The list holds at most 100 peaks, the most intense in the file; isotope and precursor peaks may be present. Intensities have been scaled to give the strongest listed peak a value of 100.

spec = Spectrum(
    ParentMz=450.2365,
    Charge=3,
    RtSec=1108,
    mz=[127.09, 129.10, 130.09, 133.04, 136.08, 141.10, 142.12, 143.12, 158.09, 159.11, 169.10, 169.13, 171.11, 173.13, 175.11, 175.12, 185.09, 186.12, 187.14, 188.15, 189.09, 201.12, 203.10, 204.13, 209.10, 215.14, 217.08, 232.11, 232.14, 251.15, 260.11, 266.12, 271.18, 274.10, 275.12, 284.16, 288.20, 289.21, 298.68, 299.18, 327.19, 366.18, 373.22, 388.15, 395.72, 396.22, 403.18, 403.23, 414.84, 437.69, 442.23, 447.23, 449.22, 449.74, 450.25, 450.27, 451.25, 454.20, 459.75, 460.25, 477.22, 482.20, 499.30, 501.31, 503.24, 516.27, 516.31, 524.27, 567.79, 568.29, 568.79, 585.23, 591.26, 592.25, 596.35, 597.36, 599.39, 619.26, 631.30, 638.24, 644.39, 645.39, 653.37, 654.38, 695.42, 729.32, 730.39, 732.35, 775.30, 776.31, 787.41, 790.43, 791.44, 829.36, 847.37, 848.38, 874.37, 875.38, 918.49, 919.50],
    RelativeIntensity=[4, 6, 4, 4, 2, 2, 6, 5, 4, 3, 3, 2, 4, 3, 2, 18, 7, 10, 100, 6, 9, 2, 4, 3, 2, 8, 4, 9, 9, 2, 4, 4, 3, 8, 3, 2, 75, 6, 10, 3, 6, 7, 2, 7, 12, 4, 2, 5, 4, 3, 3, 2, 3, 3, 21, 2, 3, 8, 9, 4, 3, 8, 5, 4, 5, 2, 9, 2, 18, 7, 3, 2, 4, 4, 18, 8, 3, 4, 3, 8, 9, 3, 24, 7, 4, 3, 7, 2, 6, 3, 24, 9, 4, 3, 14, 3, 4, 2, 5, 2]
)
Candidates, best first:
1. TISEGAHHLDLR (firm)
Theoretical neutral mass: 1347.6895 Da; Matched intensity: 55%; Cleavages seen: 9 of 11; Protein: Lysosomal Pro-X carboxypeptidase (PRCP, P42785); Location: 449-460; Organism: Homo sapiens
Peak annotations: y1-NH3 (158.09) | internal-IS-CO (173.13) | y1 (175.12) | a2 (187.14) | a2 13C (188.15) | internal-SE-CO (189.09) | internal-IS (201.12) | internal-AH (209.10) | b2 (215.14) | internal-SE (217.08) | internal-HL (251.15) | internal-GAH (266.12) | y2-NH3 (271.18) | internal-SEG (274.10) | internal-HH (275.12) | b3-H2O (284.16) | y2 (288.20) | y2 13C (289.21) | y5 2+ (327.19) | internal-HLD (366.18) | y6 2+ (395.72) | y6 2+ 13C (396.22) | internal-GAHH (403.18) | y3 (403.23) | y8 2+ (459.75) | y8 2+ 13C (460.25) | internal-HHLD (503.24) | y4 (516.31) | y9 2+ (524.27) | y10 2+ (567.79) | y10 2+ 13C (568.29) | y10 2+ 13C2 (568.79) | y5 (653.37) | y5 13C (654.38) | y6 (790.43) | y6 13C (791.44) | y8 (918.49) | y8 13C (919.50)

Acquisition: In terms of species, the sample is from Homo sapiens. Sample conditions: clinical group: histologically normal; time: adult; material: monocytes; extract: basic reversed-phase peptide fractionation; method: basic reversed-phase fractionation, LTQ Orbitrap Elite; fraction: 19. Fragmentation mode: HCD.